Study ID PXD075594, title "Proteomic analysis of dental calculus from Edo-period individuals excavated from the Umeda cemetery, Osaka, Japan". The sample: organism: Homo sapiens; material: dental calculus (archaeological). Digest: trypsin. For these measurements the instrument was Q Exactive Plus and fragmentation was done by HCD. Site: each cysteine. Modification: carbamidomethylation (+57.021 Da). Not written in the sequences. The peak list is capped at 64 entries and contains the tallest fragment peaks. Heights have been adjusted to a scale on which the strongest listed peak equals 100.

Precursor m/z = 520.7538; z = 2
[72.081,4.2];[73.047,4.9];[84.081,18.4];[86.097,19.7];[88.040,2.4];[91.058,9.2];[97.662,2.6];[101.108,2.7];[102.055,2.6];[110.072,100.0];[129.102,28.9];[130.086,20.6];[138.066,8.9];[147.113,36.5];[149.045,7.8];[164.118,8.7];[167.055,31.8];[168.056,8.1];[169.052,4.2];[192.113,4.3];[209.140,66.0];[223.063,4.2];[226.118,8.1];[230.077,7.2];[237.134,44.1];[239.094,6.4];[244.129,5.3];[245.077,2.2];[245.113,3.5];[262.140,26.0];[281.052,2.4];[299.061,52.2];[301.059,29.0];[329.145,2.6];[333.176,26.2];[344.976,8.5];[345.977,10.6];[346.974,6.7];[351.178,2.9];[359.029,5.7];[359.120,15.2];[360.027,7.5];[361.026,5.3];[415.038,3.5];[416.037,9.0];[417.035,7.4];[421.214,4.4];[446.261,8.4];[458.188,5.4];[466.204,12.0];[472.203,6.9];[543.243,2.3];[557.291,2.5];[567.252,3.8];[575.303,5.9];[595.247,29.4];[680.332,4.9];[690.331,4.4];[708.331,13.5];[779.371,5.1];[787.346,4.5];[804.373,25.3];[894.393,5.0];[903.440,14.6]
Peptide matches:
1) HVNN[Deamidated]EIADK 99%
Modified residues: deamidation on N4; Chemical formula: C43H69N13O17; Calculated mass: 1039.4934 Da; Precursor error: -0.4 ppm; Intensity explained: 69%; Bonds covered: 8 of 8; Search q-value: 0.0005; Neutral mass: 1039.493 Da; Order taken from the database: none
Interpreted peaks:
- 110.072: Imm-H
- 209.140: a2
- 237.134: b2
- 147.113: y1
- 595.247: b5
- 129.102: y1-H2O
- 333.176: y3
- 262.140: y2
- 804.373: y7
- 130.086: y1-NH3
- 86.097: Imm-L/I
- 84.081: Imm-K-NH3
- 359.120: int NN[Deamidated]E
- 903.440: y8
- 708.331: b6
- 466.204: b4
- 446.261: y4
- 230.077: int NN[Deamidated]
- 472.203: int NN[Deamidated]EI
- 575.303: y5
- 458.188: int VNN[Deamidated]E
- 244.129: y2-H2O
- 779.371: b7
- 894.393: b8
- 680.332: a6
- 787.346: y7-NH3
- 690.331: y6
- 72.081: Imm-V
- 567.252: a5
- 245.113: y2-NH3
- 351.178: b3
- 101.108: Imm-K
- 102.055: Imm-E
- 329.145: int VNN[Deamidated]
- 557.291: y5-H2O
- 88.040: Imm-D
- 245.077: int N[Deamidated]E